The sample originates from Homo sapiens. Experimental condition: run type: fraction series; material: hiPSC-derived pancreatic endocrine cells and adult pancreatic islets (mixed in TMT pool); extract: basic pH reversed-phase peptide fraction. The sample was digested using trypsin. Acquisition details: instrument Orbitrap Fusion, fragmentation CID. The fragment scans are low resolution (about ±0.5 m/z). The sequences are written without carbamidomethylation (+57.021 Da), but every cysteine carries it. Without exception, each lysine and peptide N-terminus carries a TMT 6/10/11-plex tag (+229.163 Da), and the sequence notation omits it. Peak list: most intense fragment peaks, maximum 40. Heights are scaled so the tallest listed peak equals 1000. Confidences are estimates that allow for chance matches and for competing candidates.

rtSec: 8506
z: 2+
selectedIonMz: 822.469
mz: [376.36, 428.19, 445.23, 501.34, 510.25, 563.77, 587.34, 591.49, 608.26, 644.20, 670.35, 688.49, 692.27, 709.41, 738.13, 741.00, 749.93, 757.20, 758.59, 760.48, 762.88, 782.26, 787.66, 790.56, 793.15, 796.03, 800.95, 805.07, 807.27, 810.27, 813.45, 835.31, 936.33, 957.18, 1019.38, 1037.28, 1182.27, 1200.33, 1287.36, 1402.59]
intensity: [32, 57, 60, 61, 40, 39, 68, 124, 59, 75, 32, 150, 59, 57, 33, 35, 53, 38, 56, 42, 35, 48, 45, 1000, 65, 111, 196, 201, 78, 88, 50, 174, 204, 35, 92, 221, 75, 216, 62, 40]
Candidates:
1. NVSVMTM(ox)IFK, 55%
Fragment annotation: 376.36: y1 | 760.48: b5 | 813.45: prec-H2O++